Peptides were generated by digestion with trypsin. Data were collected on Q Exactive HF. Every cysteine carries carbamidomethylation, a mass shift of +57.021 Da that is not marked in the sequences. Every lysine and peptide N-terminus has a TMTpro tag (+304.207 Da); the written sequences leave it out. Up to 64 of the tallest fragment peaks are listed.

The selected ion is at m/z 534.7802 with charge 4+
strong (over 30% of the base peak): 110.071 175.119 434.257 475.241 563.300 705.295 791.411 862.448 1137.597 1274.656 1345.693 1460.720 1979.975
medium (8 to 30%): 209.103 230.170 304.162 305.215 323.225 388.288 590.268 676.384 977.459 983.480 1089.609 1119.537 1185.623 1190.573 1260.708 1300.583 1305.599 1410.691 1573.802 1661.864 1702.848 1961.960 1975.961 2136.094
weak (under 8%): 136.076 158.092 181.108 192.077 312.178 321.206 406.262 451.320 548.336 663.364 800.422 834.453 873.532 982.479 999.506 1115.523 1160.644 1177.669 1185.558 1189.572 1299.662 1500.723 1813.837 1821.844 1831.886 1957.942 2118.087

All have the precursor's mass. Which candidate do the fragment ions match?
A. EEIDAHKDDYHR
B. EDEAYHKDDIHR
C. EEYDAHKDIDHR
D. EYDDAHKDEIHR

A, peptide EEIDAHKDDYHR. Matched b and y ion counts: 18 for A, 5 for B, 7 for C and 5 for D.

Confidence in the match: 99%
Identified fragments:
y1 175.119
y2 312.178
y3 475.241
y4 590.268
y5 705.295
y6 1137.597
y7 1274.656
y8 1345.693
y9 1460.720
y10 1573.802
y11 1702.848
b1 434.257
b2 563.300
b3 676.384
b4 791.411
b5 862.448
b6 999.506
b9 1661.864
y1-NH3 158.092
a1 406.262
a5 834.453
p 2136.094
int AH-CO 181.108
int AH 209.103
int KD 548.336
int KDD 663.364
int HKDD 800.422
imm H 110.071
imm Y 136.076
whole tag 305.215